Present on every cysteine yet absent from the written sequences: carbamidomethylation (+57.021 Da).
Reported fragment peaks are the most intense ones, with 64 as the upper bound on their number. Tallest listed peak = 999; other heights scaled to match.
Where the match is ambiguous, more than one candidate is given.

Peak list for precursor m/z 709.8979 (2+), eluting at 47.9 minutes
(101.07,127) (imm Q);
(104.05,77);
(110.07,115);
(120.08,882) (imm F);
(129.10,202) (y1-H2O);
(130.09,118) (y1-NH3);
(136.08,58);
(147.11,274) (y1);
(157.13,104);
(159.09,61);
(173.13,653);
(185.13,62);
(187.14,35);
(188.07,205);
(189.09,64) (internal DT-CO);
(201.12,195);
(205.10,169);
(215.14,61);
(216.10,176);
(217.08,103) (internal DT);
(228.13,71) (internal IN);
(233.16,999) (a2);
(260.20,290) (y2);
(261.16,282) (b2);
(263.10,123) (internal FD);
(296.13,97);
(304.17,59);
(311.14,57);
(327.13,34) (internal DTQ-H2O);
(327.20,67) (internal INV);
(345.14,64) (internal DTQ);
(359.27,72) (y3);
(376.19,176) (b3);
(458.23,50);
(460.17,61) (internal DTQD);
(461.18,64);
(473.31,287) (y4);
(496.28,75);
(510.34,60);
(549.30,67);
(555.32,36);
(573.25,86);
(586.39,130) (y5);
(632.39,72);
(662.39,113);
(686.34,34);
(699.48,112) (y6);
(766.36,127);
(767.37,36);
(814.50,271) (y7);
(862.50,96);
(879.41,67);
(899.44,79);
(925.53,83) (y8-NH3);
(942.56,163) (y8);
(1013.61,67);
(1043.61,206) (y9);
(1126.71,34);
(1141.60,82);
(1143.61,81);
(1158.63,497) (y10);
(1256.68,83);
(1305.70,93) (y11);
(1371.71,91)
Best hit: LFDTQDLINVLK [high]
Modified residues: none; Chemical formula: C65H107N15O20; Precursor error: -0.3 ppm; Cleavages seen: 11 of 11; Source protein: FAST kinase domain-containing protein 5, mitochondrial (FASTKD5, Q7L8L6); Organism: Homo sapiens

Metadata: The sample originates from Homo sapiens. Conditions of this sample: run type: fraction series; strain: Hep3B; material: cells; health: hepatocellular carcinoma; method: Q Exactive, data-dependent LC-MS/MS; fraction: fraction 16. Which fragmentation method? HCD.